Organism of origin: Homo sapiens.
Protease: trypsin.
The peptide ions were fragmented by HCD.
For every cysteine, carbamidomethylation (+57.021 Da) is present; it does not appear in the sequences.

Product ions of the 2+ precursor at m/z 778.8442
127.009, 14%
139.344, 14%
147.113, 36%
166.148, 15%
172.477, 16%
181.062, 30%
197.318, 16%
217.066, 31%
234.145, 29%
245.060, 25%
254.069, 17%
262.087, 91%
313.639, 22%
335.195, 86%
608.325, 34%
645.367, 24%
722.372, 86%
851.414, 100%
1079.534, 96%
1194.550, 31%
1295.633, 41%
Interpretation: M[Oxidation]NTDDLENSSVTSK
Posterior probability: 0.99
PTMs: oxidation on M1
Mass error: +4.3 ppm
Intensity explained: 72%
Backbone bonds with an ion: 9 of 13
Taxon: Homo sapiens
Neutral mass: 1555.674 Da
Residues the ladder does not order: M1-N2, D5-L6, S9-V11
Annotation: 147.113 [y1] | 234.145 [y2] | 335.195 [y3] | 608.325 [y6] | 722.372 [y7] | 851.414 [y8] | 1079.534 [y10] | 1194.550 [y11] | 262.087 [b2] | 245.060 [b2-NH3]